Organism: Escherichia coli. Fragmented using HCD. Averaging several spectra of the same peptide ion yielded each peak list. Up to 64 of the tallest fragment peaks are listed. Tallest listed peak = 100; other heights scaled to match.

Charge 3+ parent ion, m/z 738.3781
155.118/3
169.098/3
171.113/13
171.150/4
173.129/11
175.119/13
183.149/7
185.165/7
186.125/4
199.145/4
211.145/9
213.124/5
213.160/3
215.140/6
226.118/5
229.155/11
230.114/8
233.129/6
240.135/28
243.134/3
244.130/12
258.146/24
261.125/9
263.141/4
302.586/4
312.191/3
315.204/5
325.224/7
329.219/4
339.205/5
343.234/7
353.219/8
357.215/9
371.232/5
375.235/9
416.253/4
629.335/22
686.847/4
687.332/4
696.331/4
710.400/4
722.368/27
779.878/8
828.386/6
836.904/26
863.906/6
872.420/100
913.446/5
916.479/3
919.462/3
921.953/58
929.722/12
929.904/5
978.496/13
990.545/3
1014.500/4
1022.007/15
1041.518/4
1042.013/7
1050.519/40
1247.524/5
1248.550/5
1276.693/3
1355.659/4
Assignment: IGSLVANDADSYRYLAESIR
Estimated probability: 0.99
Modifications: none
Elemental formula: C96H153N27O33
Monoisotopic mass: 2212.1124 Da
Cleavages seen: 12 of 19
Source protein: Ubiquinone/menaquinone biosynthesis C-methyltransferase UbiE (ubiE, P0A887)
Location: 194-213
Protein's organism: Escherichia coli
Stretches of unproven order: S11-E17, S18-I19
Peak annotations: {"b2": 171.113, "y1": 175.119, "internal LV-CO": 185.165, "internal LV": 213.160, "b3-H2O": 240.135, "y4-NH3++": 244.130, "b3": 258.146, "a4": 343.234, "b4-H2O": 353.219, "internal GSLV": 357.215, "b4": 371.232, "y3": 375.235, "y10++": 629.335, "y11++": 686.847, "y12++": 722.368, "y13++": 779.878, "y14-NH3++": 828.386, "y14++": 836.904, "y15-NH3++": 863.906, "y15++": 872.420, "y16-NH3++": 913.446, "y16++": 921.953, "y17++": 978.496, "y8-NH3": 990.545, "y18++": 1022.007, "y19-H2O++": 1041.518, "y19-NH3++": 1042.013, "y19++": 1050.519, "y11-NH3": 1355.659}